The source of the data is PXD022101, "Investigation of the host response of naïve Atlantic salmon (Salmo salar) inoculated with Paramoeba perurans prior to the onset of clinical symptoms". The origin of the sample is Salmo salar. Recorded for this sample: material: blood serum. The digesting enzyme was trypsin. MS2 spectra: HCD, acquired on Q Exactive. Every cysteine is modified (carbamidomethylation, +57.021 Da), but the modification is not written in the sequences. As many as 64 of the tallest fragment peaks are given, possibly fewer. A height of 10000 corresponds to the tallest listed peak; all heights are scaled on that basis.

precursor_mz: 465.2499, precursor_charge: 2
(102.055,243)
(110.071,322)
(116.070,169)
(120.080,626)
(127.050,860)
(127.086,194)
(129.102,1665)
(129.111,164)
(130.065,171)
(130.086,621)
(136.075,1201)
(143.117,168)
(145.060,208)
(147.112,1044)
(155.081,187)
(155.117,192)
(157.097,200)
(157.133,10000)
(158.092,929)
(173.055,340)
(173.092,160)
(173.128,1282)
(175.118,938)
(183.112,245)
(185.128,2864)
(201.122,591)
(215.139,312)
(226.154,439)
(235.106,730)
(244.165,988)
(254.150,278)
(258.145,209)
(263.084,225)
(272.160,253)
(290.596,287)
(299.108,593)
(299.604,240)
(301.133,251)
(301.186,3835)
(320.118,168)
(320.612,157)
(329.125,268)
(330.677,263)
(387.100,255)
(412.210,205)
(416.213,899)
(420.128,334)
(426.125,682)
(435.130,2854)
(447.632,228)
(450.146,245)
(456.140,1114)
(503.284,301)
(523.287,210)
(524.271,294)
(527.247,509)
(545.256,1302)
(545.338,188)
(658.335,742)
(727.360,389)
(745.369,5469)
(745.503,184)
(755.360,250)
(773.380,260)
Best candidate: ALSLEDGPK (prob. 0.99)
PTMs: none
Molecular formula: C40H68N10O15
Calculated mass: 928.4866 Da
Explained intensity: 67%
Bond coverage: 7 of 8
Protein's organism: Salmo salar
Precursor neutral mass: 928.485 Da
Assigned peaks: 147.112: y1+ | 244.165: y2+ | 301.186: y3+ | 416.213: y4+ | 545.256: y5+ | 658.335: y6+ | 745.369: y7+ | 185.128: b2+ | 272.160: b3+ | 129.102: y1-H2O+ | 130.086: y1-NH3+ | 226.154: y2-H2O+ | 527.247: y5-H2O+ | 727.360: y7-H2O+ | 254.150: b3-H2O+ | 157.133: a2+ | 127.086: internal GP-CO | 145.060: internal DG-CO | 155.081: internal GP | 173.055: internal DG | 173.128: internal LS-CO | 183.112: internal LS-H2O | 201.122: internal LS | 102.055: imm E